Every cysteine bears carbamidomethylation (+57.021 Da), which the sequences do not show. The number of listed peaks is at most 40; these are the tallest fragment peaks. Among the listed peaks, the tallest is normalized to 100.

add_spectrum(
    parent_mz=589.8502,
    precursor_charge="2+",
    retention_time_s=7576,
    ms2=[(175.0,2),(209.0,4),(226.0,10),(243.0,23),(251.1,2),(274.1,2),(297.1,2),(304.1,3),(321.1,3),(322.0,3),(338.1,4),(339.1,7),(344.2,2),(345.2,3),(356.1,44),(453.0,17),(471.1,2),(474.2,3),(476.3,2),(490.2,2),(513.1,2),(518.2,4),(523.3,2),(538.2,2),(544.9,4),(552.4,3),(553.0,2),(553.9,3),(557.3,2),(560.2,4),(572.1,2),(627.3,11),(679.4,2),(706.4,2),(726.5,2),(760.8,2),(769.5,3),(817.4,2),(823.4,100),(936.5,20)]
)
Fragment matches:
y1 175.0
y2 304.1
y5 627.3
y7 823.4
y8 936.5
b2 243.0
b3 356.1
b4 453.0
b5 552.4
b2-NH3 226.0
b3-H2O 338.1
b3-NH3 339.1
Likeliest peptide: NQLPVPILER
ID confidence: secure
Modifications: none
Chemical formula: C53H91N15O15
Mass error: +3.3 ppm

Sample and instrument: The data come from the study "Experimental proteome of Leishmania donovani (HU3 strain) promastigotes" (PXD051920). This sample is of Leishmania donovani origin. enzyme=trypsin. Spectra from LTQ Orbitrap Velos. Fragment m/z values are accurate only to about 0.5.